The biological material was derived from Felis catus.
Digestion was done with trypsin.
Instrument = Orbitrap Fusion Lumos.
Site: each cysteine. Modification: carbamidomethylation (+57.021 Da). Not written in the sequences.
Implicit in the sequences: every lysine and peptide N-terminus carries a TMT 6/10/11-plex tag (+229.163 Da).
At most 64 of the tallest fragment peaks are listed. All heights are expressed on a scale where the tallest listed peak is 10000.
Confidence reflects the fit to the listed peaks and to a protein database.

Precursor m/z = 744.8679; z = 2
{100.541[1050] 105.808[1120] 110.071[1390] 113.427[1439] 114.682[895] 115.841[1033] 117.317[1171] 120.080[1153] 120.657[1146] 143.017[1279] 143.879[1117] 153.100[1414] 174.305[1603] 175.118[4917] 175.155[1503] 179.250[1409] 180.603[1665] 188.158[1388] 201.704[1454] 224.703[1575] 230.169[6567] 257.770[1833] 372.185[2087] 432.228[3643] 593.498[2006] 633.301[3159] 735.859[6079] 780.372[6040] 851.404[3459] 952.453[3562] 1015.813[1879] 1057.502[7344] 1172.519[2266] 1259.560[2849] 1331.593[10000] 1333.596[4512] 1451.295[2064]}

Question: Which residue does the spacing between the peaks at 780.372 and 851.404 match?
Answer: The residue matching the gap of 71.032 is alanine (A), residue mass 71.037.

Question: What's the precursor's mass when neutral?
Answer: 1487.721 Da, from (m/z − 1.00728) × 2.

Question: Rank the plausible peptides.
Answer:
  SDSGGFATQAYR - secure, 99%

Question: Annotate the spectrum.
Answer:
y10	1057.502
whole tag	230.169
p-18^2	735.859
b6	780.372
y1	175.118
b2	432.228
b8	952.453
b7	851.404
b5	633.301
y11	1172.519
internal ATQA	372.185
immonium F	120.080